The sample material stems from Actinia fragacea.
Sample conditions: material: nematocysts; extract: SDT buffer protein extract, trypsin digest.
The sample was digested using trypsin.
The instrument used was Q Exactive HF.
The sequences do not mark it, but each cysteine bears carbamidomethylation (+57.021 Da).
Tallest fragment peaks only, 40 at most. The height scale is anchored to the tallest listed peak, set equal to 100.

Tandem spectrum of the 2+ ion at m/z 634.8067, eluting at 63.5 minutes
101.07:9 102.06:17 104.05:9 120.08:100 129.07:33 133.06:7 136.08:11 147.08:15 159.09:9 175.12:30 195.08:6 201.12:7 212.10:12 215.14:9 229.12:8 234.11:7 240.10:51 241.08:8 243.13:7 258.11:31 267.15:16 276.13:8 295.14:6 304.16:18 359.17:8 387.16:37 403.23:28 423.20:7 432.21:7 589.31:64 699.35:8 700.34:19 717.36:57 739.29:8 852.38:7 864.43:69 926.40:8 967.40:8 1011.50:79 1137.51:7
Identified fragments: 175.12 is y1 | 304.16 is y2 | 403.23 is y3 | 589.31 is y4 | 717.36 is y5 | 864.43 is y6 | 1011.50 is y7 | 258.11 is b2 | 699.35 is y5-H2O | 700.34 is y5-NH3 | 240.10 is b2-H2O | 241.08 is b2-NH3 | 387.16 is b3-H2O | 102.06 is a1 | 201.12 is internal VE-CO | 229.12 is internal VE | 267.15 is internal FF-CO | 276.13 is internal QF | 295.14 is internal FF | 423.20 is internal QFF | 101.07 is Q immonium | 120.08 is F immonium | 159.09 is W immonium
Likeliest peptide: EQFFQWVER
Confidence: 99%
Modified residues: none | Elemental formula: C60H81N15O16 | Monoisotopic mass: 1267.5986 Da | Precursor mass error: +0.2 ppm | Intensity explained: 80% | Bond coverage: 7 of 8 | Neutral mass: 1267.599 Da | Residues the ladder does not order: E1-Q2